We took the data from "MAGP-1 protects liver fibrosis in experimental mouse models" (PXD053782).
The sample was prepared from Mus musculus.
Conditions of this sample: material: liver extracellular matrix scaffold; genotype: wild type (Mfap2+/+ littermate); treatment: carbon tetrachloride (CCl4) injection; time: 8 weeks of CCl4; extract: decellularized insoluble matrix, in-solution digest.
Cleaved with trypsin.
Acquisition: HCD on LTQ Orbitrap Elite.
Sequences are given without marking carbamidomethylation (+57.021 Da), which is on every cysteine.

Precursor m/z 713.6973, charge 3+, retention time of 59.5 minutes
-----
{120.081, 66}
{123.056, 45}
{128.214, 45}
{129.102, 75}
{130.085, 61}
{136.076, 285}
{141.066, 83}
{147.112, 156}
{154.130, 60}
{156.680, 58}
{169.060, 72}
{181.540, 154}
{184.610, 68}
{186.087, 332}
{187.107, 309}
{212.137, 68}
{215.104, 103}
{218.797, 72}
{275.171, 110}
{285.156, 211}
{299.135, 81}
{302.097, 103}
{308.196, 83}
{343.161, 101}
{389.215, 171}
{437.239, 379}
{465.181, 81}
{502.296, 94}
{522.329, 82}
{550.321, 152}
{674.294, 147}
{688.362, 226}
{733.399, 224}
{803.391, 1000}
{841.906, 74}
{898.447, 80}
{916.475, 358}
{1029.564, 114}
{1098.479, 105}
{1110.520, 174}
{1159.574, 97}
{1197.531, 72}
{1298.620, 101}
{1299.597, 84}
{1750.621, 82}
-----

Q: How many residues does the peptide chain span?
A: 21 residues in total.

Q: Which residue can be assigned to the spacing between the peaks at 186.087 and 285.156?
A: Between the peaks lies a gap of 99.069, matching valine (V), for which the residue mass is 99.068.

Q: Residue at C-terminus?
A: Lysine, i.e. K.

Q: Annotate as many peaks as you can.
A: {"y(1) +K": 147.112, "y(3) +GA": 275.171, "y(4) +N": 389.215, "y(5) +I": 502.296, "y(7) +GE": 688.362, "y(8) +N[Deamidated]": 803.391, "y(9) +L": 916.475, "y(10) +I": 1029.564, "y(14)++": 733.399, "b(2) +GQ": 186.087, "b(3) +V": 285.156, "b(7)": 674.294, "b(11)": 1110.520, "y(1)-H2O": 129.102, "y(1)-NH3": 130.085, "b(2)-NH3": 169.060, "N[Deamidated]GE internal": 302.097, "PPL internal": 308.196, "PPLE internal": 437.239, "PPLEI internal": 550.321}

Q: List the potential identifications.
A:
#1 GQVASCAPPLEILN[Deamidated]GEINGAK | near certain

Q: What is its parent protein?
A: Complement factor H (Cfh, P06909), residues 624 to 644.